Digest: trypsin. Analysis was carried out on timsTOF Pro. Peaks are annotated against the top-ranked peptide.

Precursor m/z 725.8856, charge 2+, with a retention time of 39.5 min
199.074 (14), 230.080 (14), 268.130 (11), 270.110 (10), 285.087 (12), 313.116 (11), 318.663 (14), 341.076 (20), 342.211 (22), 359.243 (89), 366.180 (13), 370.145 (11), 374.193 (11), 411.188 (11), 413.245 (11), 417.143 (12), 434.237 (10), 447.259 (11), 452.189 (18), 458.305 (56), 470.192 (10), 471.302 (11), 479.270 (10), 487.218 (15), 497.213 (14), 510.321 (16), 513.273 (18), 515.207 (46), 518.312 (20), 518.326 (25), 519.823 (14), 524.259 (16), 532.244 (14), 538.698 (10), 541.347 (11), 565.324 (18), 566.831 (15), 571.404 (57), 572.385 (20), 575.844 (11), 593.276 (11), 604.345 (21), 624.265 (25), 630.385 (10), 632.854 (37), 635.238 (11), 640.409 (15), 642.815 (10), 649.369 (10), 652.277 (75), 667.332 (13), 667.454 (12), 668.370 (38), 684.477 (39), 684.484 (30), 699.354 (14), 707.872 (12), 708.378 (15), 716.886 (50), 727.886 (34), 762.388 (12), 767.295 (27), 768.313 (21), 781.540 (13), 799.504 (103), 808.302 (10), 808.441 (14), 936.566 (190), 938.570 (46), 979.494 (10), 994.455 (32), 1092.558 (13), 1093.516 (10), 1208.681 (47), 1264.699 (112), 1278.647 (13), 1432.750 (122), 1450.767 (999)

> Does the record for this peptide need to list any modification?
No, nothing to report.

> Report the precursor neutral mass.
(m/z − 1.00728) × 2 = 1449.757 Da.

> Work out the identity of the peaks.
230.080 GGD internal
342.211 y3-NH3
359.243 y3
366.180 HDL internal
458.305 y4
487.218 a6
515.207 b6
518.326 y9^2
566.831 y10-H2O^2
575.844 y10^2
604.345 y11^2
632.854 y12^2
652.277 b7
667.454 y6-NH3
668.370 y13^2
684.477 y6
716.886 precursor-H2O^2
767.295 b8
799.504 y7
936.566 y8
1264.699 y12
1450.767 precursor

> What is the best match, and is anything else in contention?
#1 DAGGDVHDLLVAIR - 99%

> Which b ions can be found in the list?
b6, b7 and b8.

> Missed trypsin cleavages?
The peptide contains none.